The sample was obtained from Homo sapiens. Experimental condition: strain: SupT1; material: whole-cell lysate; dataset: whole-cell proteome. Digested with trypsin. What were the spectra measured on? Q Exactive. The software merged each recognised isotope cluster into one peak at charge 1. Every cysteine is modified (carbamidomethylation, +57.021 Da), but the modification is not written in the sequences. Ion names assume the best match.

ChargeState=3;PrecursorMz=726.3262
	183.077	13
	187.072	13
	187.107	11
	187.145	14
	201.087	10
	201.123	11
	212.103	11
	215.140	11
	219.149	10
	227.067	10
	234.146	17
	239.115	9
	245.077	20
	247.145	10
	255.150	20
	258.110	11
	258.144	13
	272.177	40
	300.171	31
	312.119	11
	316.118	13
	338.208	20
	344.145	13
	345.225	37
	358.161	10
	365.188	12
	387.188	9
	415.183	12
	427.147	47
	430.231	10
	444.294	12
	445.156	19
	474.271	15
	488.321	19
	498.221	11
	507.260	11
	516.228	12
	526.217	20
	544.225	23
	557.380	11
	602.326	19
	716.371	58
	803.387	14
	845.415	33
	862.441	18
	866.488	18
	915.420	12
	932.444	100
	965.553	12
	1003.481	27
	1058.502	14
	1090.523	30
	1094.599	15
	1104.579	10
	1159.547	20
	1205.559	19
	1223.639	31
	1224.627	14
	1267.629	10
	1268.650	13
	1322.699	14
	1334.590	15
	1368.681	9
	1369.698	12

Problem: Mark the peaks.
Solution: 345.225 y3; 474.271 y4; 602.326 y5; 716.371 y6; 845.415 y7; 932.444 y8; 1003.481 y9; 1090.523 y10; 1334.590 y12; 201.087 b2; 445.156 b4; 544.225 b5; 915.420 y8-NH3; 183.077 b2-H2O; 312.119 b3-H2O; 427.147 b4-H2O; 526.217 b5-H2O; 516.228 a5; 187.072 internal EG; 227.067 internal ED-H2O; 245.077 internal ED; 258.110 internal QE; 272.177 internal IW-CO; 300.171 internal IW; 344.145 internal EDV; 415.183 internal AEDV

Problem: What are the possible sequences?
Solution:
1. EAEDVIWEDSASENQEGLR (99%)

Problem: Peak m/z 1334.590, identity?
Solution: For m/z 1334.590, the assignment is y12: the last 12 residues (EDSASENQEGLR), charge 1+.